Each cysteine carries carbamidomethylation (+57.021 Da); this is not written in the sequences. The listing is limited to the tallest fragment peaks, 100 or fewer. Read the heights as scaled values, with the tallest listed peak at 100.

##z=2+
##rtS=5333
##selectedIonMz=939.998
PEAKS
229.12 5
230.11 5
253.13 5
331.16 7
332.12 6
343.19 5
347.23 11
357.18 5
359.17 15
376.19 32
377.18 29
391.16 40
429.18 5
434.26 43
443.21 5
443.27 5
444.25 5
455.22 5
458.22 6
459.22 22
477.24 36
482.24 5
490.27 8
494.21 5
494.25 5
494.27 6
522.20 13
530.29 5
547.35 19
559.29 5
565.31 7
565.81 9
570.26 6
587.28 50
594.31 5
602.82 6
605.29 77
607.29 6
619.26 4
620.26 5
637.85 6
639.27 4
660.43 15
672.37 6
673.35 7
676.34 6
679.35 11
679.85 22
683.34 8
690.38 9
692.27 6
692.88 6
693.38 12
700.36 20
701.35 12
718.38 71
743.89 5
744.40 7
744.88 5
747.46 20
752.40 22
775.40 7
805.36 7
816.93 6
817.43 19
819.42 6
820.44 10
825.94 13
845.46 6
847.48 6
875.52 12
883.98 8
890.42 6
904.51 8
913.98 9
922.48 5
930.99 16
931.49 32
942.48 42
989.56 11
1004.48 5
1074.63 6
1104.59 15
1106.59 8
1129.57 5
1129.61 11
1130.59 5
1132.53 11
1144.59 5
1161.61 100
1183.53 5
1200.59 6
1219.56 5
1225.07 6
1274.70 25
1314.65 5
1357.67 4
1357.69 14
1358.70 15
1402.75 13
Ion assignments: 347.23 (y3 +SLK) | 434.26 (y4 +S) | 547.35 (y5 +L) | 660.43 (y6 +L) | 747.46 (y7 +S) | 875.52 (y8 +Q) | 989.56 (y9 +N) | 1104.59 (y10 +D) | 1161.61 (y11 +G) | 1274.70 (y12 +I) | 637.85 (y12++) | 1402.75 (y13 +Q) | 752.40 (y14++ +T) | 825.94 (y15++ +F) | 229.12 (b2 +DL) | 376.19 (b3 +F) | 477.24 (b4 +T) | 605.29 (b5 +Q) | 718.38 (b6 +I) | 775.40 (b7 +G) | 890.42 (b8 +D) | 1004.48 (b9 +N) | 1132.53 (b10 +Q) | 1219.56 (b11 +S) | 1144.59 (y11-NH3) | 692.88 (y13-H2O++) | 693.38 (y13-NH3++) | 743.89 (y14-NH3++) | 816.93 (y15-H2O++) | 817.43 (y15-NH3++) | 459.22 (b4-H2O) | 587.28 (b5-H2O) | 700.36 (b6-H2O) | 701.35 (b6-NH3) | 1314.65 (b12-H2O) | 690.38 (a6) | 930.99 (parent-H2O++) | 931.49 (parent-NH3++) | 230.11 (int. TQ) | 359.17 (int. FTQ-H2O) | 377.18 (int. FTQ) | 490.27 (int. LFTQ) | 744.40 (y14-NH3++ 13C)
Peptide: DLFTQIGDNQSLLSSLK
Assignment confidence: confident, 99%
Mods: none; Chemical formula: C82H135N21O29; Matched intensity: 65%; Bonds covered: 13 of 16; Precursor neutral mass: 1877.981 Da

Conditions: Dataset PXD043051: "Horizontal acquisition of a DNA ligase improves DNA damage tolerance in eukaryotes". The specimen is from Adineta vaga. Recorded for this sample: material: whole animal soluble protein extract. The digestion used trypsin. Instrument | timsTOF Pro.